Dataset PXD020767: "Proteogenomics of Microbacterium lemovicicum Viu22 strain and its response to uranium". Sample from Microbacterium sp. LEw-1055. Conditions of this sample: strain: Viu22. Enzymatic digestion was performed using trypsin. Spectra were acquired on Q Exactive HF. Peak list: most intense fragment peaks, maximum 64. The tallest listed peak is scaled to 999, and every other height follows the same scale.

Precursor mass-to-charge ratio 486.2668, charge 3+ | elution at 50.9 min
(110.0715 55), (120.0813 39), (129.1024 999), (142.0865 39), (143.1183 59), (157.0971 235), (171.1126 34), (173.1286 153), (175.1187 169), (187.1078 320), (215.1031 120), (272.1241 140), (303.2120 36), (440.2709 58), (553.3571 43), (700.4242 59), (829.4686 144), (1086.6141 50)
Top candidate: GVDVGSIEFIHKR - 99%
Intensity explained: 90%
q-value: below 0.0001
Measured neutral mass: 1455.779 Da
Peak identities: y_1 (175.12); y_2 (303.21); y_3 (440.27); y_4 (553.36); y_5 (700.42); y_6 (829.47); y_9 (1086.61); b_2 (157.10); b_3 (272.12); a_2 (129.10); int. VD-28 (187.11); int. VD (215.10); Imm-H (110.07); Imm-F (120.08)